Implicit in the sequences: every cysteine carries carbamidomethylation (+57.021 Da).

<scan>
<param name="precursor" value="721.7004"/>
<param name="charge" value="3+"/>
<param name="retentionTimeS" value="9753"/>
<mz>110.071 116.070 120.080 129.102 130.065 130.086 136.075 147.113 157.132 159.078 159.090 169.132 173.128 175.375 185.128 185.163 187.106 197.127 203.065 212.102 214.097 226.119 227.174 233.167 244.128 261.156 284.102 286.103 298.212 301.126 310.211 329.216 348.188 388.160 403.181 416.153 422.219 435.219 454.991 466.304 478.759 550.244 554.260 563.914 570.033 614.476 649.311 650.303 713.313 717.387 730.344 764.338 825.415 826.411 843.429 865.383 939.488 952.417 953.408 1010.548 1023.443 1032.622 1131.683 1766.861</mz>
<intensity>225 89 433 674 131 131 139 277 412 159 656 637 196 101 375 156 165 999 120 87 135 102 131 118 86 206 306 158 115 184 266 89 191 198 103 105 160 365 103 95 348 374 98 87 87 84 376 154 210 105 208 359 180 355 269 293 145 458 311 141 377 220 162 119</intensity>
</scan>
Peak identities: y1 +K 147.113; y2 +N 261.156; y3 +S 348.188; y4 +S 435.219; y5 +D 550.244; y6 +V 649.311; y7 +D 764.338; y8 +T 865.383; y9 +S 952.417; y10 +A 1023.443; y14++ 717.387; b2 +WN 301.126; b3 +S 388.160; b7 730.344; b8 +I 843.429; y1-H2O 129.102; y1-NH3 130.086; y2-NH3 244.128; b2-NH3 284.102; b7-NH3 713.313; b8-H2O 825.415; b8-NH3 826.411; b9-NH3 939.488; AI-CO internal 157.132; AI internal 185.128; DS internal 203.065; IL internal 227.174; AIL internal 298.212; STDV internal 403.181; immonium W 159.090
Top hit: WNSLGTAILALASTDVDSSNK [firm, 99%]
Calculated mass: 2162.0855 Da
Mass error: -2.8 ppm
Matched intensity: 55%
Backbone bonds with an ion: 14 of 20
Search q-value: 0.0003

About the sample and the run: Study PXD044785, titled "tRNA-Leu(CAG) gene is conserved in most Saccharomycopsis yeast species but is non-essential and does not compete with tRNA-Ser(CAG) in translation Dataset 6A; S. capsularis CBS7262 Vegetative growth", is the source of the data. The origin of the sample is Saccharomycopsis capsularis. Experimental condition: strain: CBS7262; material: cells; time: vegetative growth, 3 days; medium: YPD agar. Digest: trypsin. Which instrument and fragmentation? Q Exactive and HCD.